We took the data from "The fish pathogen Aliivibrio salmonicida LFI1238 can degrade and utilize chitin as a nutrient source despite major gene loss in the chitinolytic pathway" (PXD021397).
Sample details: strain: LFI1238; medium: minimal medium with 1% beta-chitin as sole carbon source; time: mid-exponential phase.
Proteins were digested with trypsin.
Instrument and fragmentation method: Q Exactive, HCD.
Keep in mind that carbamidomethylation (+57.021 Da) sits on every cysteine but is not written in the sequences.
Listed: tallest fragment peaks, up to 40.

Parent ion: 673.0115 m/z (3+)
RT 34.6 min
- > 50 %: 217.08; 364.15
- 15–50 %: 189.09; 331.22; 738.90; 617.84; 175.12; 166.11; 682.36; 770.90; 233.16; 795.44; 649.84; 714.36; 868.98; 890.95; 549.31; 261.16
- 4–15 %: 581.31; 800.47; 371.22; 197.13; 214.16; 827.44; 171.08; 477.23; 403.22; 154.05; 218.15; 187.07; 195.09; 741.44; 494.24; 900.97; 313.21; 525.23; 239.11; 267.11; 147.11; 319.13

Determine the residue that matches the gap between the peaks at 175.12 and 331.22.
The residue mass of arginine (R) is 156.10, which matches the gap of 156.10.

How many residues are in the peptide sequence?
The peptide is 17 residues long.

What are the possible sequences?
#1 SEFLLEHGAIDM[Oxidation]IVDRR - firm

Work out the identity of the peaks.
217.08 = b2, 364.15 = b3, 189.09 = a2, 331.22 = y2, 738.90 = y13-CH4SO 2+, 617.84 = y11-CH4SO 2+, 175.12 = y1, 166.11 = y2 2+, 682.36 = y12-CH4SO 2+, 770.90 = y13 2+, 233.16 = internal-FL-CO, 795.44 = y14-CH4SO 2+, 649.84 = y11 2+, 714.36 = y12 2+, 868.98 = y15-CH4SO 2+, 549.31 = y10-CH4SO 2+, 261.16 = internal-FL, 581.31 = y10 2+, 371.22 = y6-CH4SO 2+, 827.44 = y14 2+, 477.23 = b4, 403.22 = y6 2+, 195.09 = internal-HG, 741.44 = y6-CH4SO, 900.97 = y15 2+, 313.21 = y2-H2O, 239.11 = internal-EH-CO, 267.11 = internal-EH

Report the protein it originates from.
Acetyl-coenzyme A carboxylase carboxyl transferase subunit beta (accD, B6EIW7), residues 250 to 266.

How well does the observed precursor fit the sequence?
A theoretical m/z of 673.0106 puts the error at +1.4 ppm.